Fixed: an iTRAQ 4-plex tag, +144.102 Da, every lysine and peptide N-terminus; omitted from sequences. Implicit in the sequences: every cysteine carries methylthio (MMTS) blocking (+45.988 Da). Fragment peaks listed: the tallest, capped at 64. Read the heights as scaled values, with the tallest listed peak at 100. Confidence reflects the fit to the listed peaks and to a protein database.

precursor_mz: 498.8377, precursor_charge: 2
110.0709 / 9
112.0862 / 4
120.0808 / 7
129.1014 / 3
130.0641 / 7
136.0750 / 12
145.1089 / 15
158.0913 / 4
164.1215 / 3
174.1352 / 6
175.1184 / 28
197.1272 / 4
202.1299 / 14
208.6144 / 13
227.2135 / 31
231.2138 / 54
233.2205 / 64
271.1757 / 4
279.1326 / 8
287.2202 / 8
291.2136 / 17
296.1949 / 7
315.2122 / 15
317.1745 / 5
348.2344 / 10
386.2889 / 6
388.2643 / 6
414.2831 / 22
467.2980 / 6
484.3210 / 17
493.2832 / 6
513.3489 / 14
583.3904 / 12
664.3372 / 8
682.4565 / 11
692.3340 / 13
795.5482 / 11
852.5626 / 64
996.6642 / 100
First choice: GLVVPVIR
Estimated probability: 99%
Elemental formula: C44[13C]3H85N12[15N]O10; Calculated monoisotopic mass: 995.6613 Da; Share of listed intensity explained: 47%; Bond coverage: 5 of 7; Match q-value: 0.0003; Precursor neutral mass: 995.661 Da; Order not shown by the fragments: P5-I7
Annotated peaks: 996.6642 is prec, 175.1184 is y_1, 414.2831 is b_3, 484.3210 is y_4, 315.2122 is b_2, 145.1089 is intact tag, 513.3489 is b_4, 202.1299 is b_1, 583.3904 is y_5, 795.5482 is y_7, 682.4565 is y_6, 287.2202 is a_2, 296.1949 is internal VVP, 467.2980 is y_4-NH3, 386.2889 is a_3, 174.1352 is a_1, 271.1757 is y_2-NH3, 158.0913 is y_1-NH3, 112.0862 is imm(R-NH3)

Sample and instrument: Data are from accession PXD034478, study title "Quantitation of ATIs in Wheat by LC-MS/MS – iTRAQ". The study's record names Triticum aestivum and Triticum turgidum subsp. durum. Sample conditions: material: wholemeal flour (grain); extract: total extractable protein (50% 1-propanol, Tris-HCl, DTT), tryptic peptides; itraq mix: control cultivar (114, 116) and ATI-silenced line (115, 117). enzyme=trypsin. The instrument was Q Exactive HF.